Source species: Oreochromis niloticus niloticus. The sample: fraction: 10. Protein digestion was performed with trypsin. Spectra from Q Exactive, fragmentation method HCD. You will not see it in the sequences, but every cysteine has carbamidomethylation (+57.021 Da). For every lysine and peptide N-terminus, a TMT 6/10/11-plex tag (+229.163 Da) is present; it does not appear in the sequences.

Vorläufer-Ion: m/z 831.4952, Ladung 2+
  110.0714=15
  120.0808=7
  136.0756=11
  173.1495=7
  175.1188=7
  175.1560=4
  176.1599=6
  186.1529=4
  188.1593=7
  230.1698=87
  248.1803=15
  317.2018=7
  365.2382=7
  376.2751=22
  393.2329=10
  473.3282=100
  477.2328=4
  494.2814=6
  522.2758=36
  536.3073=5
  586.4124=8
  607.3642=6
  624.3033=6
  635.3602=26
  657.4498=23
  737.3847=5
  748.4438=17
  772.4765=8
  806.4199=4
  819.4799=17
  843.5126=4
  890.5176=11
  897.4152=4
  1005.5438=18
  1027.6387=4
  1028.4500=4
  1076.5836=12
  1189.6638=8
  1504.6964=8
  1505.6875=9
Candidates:
1. YEILAAN[+0.9840]AIPK - 99%
Modified residues: deamidation on N7 | Chemical formula: C72[13C]8H130N14[15N]2O21 | Calculated monoisotopic mass: 1660.9806 Da | Mass error: -2.8 ppm | Backbone bonds with an ion: 10 of 10 | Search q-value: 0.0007 | Measured neutral mass: 1660.976 Da
Peak annotations: y2 = 473.3282; tag ion = 230.1698; b2 = 522.2758; b3 = 635.3602; y4 = 657.4498; y1 = 376.2751; b7 = 1005.5438; b5 = 819.4799; b4 = 748.4438; b8 = 1076.5836; imm. Y = 136.0756; b6 = 890.5176; b1 = 393.2329; b9 = 1189.6638; y5 = 772.4765; y3 = 586.4124; a1 = 365.2382; a3 = 607.3642; a2 = 494.2814; y6 = 843.5126; y8 = 1027.6387